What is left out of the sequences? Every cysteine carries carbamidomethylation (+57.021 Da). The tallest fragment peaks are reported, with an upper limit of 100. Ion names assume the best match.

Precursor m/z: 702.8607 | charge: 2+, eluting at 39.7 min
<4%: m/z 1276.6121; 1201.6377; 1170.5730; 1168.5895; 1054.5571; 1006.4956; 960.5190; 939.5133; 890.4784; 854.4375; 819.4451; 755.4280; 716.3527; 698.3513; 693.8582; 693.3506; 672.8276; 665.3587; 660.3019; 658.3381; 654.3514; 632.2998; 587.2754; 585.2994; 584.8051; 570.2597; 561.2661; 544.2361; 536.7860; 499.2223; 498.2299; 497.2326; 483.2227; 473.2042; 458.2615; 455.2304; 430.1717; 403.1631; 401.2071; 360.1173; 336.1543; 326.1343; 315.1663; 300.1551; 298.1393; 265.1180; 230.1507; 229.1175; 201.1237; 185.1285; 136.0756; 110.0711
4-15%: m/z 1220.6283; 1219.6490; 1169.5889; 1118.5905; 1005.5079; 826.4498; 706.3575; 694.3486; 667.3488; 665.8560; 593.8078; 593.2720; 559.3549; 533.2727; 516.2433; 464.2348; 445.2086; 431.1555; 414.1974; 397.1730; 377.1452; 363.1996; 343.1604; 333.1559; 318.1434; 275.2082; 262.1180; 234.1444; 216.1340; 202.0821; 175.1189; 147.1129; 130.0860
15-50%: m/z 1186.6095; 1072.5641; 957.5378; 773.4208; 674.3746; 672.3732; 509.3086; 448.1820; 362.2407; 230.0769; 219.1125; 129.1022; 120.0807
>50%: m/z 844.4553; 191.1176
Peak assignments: 147.1129 = y1 +K; 275.2082 = y2 +K; 362.2407 = y3 +S; 509.3086 = y4 +F; 672.3732 = y5 +Y; 773.4208 = y6 +T; 844.4553 = y7 +A; 957.5378 = y8 +I; 1072.5641 = y9 +D; 536.7860 = y9²⁺; 1186.6095 = y10 +N; 593.8078 = y10²⁺; 667.3488 = y11²⁺ +F; 219.1125 = b2 +AF; 333.1559 = b3 +N; 448.1820 = b4 +D; 561.2661 = b5 +I; 632.2998 = b6 +A; 129.1022 = y1-H2O; 130.0860 = y1-NH3; 826.4498 = y7-H2O; 1054.5571 = y9-H2O; 1168.5895 = y10-H2O; 1169.5889 = y10-NH3; 584.8051 = y10-H2O²⁺; 585.2994 = y10-NH3²⁺; 658.3381 = y11-H2O²⁺; 430.1717 = b4-H2O; 431.1555 = b4-NH3; 544.2361 = b5-NH3; 191.1176 = a2; 533.2727 = a5; 693.8582 = precursor-H2O²⁺; 694.3486 = precursor-NH3²⁺; 185.1285 = int IA; 201.1237 = int DI-CO; 202.0821 = int ND-CO; 216.1340 = int SK; 229.1175 = int DI; 230.0769 = int ND; 262.1180 = int FN; 265.1180 = int TY; 300.1551 = int DIA; 318.1434 = int ATY-H2O; 336.1543 = int ATY; 343.1604 = int NDI; 363.1996 = int FSK; 377.1452 = int FND; 414.1974 = int NDIA; 483.2227 = int ATYF; 499.2223 = int TYFS; 120.0807 = F immonium; 136.0756 = Y immonium
ID: AFNDIATYFSKK (very high, 99%)
Modified residues: none | Chemical formula: C66H97N15O19 | Intensity explained: 79% | Bond coverage: 11 of 11 | Observed mass: 1403.707 Da

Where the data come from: Conditions of this sample: run type: standard. Precursor fragmentation: HCD. Source: synthetic peptides.